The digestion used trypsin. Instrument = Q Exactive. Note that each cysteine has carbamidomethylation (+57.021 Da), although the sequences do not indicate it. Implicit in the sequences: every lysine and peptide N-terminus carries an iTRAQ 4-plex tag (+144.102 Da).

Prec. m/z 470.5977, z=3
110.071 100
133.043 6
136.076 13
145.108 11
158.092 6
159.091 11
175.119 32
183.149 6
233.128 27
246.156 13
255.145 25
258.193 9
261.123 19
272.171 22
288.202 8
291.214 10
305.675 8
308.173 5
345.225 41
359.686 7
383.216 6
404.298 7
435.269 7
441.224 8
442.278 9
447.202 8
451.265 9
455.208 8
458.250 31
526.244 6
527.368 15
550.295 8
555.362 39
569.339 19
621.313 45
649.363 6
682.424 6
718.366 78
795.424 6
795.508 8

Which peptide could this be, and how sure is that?
* TVPLHPYWPR (0.99)

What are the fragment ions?
110.071  immonium H
136.076  immonium Y
145.108  tag ion
158.092  y1-NH3
159.091  immonium W
175.119  y1
233.128  int PY-CO
246.156  b1
255.145  y2-NH3
261.123  int PY
272.171  y2
345.225  b2
359.686  y5(2+)
441.224  y3-NH3
442.278  b3
447.202  int PYW
458.250  y3
527.368  a4
555.362  b4
621.313  y4
718.366  y5

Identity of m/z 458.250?
At m/z 458.250: y3, corresponding to the last 3 residues (WPR), charge 1+.